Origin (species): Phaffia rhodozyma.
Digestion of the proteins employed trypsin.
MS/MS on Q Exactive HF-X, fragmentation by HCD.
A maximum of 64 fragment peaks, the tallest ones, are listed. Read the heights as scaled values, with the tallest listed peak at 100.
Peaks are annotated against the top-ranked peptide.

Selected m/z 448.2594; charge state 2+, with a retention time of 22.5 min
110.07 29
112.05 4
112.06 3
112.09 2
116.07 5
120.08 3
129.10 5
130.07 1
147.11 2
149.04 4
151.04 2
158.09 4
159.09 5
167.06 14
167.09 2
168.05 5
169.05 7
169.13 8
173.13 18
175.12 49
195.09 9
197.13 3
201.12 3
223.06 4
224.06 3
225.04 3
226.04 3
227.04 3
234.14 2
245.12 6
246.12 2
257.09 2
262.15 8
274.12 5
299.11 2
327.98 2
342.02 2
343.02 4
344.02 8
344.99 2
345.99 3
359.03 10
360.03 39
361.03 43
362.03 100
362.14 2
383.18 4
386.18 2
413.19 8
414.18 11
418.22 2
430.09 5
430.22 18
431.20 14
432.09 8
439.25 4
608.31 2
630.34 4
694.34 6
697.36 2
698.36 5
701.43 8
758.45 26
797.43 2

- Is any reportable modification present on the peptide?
  No, none to report.

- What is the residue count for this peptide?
  Residue count: 9.

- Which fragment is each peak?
  y1 175.12 | y7 701.43 | y8 758.45 | b2 195.09 | b7 608.31 | y1-NH3 158.09 | b6-H2O++ 246.12 | a2 167.09 | prec-H2O++ 439.25 | imm H 110.07 | imm R-NH3 112.09

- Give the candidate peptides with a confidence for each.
  HGGSGLVLR
Est. probability: 99%
Not ruled out: none found

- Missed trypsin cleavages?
  None.